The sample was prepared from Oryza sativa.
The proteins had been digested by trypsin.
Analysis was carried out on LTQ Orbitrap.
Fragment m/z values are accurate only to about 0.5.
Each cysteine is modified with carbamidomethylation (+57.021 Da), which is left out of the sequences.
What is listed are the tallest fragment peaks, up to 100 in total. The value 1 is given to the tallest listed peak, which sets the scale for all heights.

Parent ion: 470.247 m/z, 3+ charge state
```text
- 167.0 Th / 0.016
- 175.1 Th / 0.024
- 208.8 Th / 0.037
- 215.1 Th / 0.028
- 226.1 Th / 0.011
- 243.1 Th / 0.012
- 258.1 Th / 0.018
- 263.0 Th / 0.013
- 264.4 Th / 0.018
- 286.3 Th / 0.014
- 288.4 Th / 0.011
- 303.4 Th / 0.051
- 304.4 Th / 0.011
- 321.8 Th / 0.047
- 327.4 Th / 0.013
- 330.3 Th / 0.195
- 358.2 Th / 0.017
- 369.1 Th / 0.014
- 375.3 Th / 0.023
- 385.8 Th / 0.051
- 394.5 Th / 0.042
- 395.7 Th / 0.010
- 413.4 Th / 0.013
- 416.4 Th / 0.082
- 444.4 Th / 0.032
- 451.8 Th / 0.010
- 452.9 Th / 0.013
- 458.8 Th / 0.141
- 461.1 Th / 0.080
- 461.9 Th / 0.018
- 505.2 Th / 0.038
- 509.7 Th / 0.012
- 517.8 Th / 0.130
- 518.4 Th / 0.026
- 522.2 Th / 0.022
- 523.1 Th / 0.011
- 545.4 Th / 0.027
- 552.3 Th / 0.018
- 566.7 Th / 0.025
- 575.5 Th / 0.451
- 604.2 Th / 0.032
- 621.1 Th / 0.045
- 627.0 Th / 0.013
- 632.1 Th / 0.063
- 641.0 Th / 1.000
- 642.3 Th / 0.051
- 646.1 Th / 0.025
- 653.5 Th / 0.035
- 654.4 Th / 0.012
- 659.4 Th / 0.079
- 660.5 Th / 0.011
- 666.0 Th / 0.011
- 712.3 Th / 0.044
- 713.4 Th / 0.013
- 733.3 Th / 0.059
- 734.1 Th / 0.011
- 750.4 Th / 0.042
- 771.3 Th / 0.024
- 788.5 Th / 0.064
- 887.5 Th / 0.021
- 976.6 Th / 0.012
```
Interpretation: KMDFVENELKR (near certain)
Chemical formula: C61H101N17O19S
Monoisotopic mass: 1407.7180 Da
Explained intensity: 67%
Cleavages seen: 10 of 10
Neutral mass: 1407.719 Da
Order taken from the database: none
Annotation:
175.1 → y1
208.8 → y3++
303.4 → y2
330.3 → y5++
375.3 → b3
416.4 → y3
444.4 → y7++
505.2 → b4-NH3
517.8 → y8++
522.2 → b4
545.4 → y4
575.5 → y9++
641.0 → y10++
659.4 → y5
660.5 → y5 iso1
750.4 → b6
788.5 → y6
887.5 → y7